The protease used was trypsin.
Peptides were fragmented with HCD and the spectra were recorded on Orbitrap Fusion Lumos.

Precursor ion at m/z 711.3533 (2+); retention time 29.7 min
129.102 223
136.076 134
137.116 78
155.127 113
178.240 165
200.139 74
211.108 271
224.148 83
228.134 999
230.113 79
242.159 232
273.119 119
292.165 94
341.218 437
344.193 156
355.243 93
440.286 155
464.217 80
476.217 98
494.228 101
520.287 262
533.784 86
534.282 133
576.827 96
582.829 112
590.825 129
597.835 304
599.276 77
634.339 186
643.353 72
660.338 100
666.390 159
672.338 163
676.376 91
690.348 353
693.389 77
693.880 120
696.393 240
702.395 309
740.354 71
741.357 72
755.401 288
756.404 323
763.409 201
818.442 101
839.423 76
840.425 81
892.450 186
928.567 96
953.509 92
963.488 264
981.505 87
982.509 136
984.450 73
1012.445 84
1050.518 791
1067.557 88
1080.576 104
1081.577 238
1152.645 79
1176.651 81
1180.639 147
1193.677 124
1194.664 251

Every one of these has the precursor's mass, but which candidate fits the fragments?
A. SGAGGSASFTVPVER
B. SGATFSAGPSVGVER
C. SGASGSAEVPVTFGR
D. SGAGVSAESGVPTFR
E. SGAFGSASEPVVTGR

D - SGAGVSAESGVPTFR. Matches among the b and y ions: 1 for A, 1 for B, 1 for C, 7 for D and 0 for E.

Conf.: 0.99
What each peak is: 273.119 (b4), 520.287 (y4), 676.376 (y6), 763.409 (y7), 892.450 (y8), 963.488 (y9), 1050.518 (y10)